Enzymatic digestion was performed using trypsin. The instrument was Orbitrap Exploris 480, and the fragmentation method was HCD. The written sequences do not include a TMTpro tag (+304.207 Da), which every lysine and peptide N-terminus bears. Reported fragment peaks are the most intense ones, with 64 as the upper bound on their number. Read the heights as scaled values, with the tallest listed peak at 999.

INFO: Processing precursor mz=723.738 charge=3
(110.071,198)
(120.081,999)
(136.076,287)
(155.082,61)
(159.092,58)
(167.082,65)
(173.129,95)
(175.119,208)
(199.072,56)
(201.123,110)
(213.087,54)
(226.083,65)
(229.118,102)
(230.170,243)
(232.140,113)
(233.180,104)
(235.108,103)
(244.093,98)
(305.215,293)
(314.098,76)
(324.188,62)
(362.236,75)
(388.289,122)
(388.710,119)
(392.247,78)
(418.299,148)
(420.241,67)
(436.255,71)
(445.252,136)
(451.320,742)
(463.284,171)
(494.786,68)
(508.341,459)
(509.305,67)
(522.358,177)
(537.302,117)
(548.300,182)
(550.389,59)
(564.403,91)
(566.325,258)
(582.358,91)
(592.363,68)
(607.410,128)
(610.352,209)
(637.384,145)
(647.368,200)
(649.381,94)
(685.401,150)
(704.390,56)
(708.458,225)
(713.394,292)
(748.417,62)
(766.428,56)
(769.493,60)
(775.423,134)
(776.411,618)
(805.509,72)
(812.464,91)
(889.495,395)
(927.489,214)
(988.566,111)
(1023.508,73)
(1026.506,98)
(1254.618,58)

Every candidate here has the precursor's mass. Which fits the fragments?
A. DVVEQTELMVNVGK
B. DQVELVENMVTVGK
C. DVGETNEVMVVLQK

Answer B: DQVELVENMVTVGK.

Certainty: 99%
Ion assignments: 451.32 is y1; 508.34 is y2; 607.41 is y3; 708.46 is y4; 420.24 is b1; 548.30 is b2; 647.37 is b3; 776.41 is b4; 889.50 is b5; 988.57 is b6; 392.25 is a1; 748.42 is a4; 305.22 is whole tag